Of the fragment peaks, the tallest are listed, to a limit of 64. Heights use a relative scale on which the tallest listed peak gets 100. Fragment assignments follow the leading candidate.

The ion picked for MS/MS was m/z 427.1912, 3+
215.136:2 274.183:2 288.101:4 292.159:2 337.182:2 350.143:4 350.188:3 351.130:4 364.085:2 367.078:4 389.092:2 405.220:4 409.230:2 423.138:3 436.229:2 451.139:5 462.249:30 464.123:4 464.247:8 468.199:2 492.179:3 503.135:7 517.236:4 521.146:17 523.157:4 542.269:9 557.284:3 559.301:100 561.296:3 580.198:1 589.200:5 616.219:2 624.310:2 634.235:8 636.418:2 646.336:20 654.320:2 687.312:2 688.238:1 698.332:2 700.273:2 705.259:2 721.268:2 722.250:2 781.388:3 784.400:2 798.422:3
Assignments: y5 (559.301), y4 (462.249), y6 (646.336), b5 (521.146), y5-NH3 (542.269), b6 (634.235), b5-H2O (503.135), b3 (367.078), y3 (405.220), b4 (464.123), y8-H2O (798.422), b7 (721.268), y2 (274.183), b6-H2O (616.219)
Leading candidate: C(+119.00)SGPGLSPGMVR, probable, 85% / something else, outside chance, 15%
PTMs: cysteinylation on C1
Mass error: -0.1 ppm
Explained intensity: 70%
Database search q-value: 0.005
Protein match: Filamin-A (FLNA, P21333)
Measured neutral mass: 1278.552 Da

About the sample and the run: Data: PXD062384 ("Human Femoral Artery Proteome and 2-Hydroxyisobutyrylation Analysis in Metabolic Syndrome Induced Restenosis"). The sample under study is from Homo sapiens. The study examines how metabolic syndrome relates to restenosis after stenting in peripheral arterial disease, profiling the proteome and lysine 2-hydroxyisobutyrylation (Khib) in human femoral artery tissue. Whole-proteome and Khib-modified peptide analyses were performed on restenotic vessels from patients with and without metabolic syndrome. Proteins were subjected to digestion with trypsin. MS used: timsTOF Pro. The peak lists were processed by MaxQuant, which moves fragments of known charge to their 1+ m/z.